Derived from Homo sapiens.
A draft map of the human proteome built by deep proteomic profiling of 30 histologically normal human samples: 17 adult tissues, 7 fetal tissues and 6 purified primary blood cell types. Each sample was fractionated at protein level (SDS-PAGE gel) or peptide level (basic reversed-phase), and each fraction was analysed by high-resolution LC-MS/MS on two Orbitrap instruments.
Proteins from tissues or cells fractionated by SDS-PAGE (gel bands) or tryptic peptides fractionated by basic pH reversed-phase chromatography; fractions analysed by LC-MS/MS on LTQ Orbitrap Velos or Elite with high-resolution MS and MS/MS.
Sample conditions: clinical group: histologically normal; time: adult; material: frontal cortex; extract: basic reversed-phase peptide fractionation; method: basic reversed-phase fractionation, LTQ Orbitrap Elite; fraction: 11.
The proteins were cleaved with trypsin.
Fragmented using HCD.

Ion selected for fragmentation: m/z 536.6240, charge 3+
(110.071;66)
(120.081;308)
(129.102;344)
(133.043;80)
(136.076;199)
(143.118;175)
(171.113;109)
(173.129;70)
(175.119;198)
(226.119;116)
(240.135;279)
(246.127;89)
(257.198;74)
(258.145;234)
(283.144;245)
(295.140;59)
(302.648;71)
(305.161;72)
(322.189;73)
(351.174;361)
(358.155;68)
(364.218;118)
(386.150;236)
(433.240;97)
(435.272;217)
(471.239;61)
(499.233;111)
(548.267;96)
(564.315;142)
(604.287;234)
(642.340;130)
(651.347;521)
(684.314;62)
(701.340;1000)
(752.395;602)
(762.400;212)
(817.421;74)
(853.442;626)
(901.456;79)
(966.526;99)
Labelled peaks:
853.44 y7+
752.40 y6+
651.35 y5+
129.10 b2++
120.08 imm. F
386.15 internal PGAC[+57.0215]
435.27 y3+
175.12 y1+
564.32 y4+
642.34 b6+
226.12 internal PGA
499.23 internal PGAC[+57.0215]I
966.53 y8+
133.04 imm. C(cam)
257.20 b2+
322.19 y2+
305.16 y2-NH3+
Leading candidate: KKPGAC[+57.0215]ITTSELFR (very high)
PTMs: carbamidomethylation on C6
Chemical formula: C70H118N20O21S
Precursor error: +0.0 ppm
Share of listed intensity explained: 49%
Bond coverage: 9 of 13
Measured neutral mass: 1606.850 Da
Residues whose order the peaks leave open: P3-C6